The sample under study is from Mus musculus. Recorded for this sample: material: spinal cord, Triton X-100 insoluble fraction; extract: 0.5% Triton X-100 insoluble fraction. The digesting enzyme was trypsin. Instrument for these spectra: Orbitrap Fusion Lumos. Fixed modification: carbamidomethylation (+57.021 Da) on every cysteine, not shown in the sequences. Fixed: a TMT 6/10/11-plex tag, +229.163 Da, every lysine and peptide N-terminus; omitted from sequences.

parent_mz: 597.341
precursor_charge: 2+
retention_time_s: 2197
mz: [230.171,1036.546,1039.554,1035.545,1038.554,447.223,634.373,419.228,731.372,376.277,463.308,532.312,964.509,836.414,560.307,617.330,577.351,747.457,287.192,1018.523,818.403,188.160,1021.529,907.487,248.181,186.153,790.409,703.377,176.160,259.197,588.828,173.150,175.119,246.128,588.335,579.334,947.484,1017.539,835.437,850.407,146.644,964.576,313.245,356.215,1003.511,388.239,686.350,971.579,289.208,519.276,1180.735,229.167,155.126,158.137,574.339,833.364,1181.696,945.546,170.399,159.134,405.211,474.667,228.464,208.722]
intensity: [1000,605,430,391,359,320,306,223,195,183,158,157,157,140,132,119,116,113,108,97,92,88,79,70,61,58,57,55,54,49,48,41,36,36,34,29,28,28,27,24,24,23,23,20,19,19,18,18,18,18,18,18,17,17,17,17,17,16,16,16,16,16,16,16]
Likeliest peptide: GCLGNSK
Estimated probability: 99%
Lower-ranked matches: none close
Theoretical neutral mass: 1192.6640 Da | Cleavages seen: 6 of 6 | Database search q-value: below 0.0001 | Order not shown by the fragments: none
Assignments:
376.277,y1
463.308,y2
577.351,y3
634.373,y4
747.457,y5
907.487,y6
287.192,b1
447.223,b2
560.307,b3
617.330,b4
731.372,b5
818.403,b6
259.197,a1
419.228,a2
532.312,a3
703.377,a5
790.409,a6
588.335,prec-H2O^2
588.828,prec-NH3^2
230.171,intact tag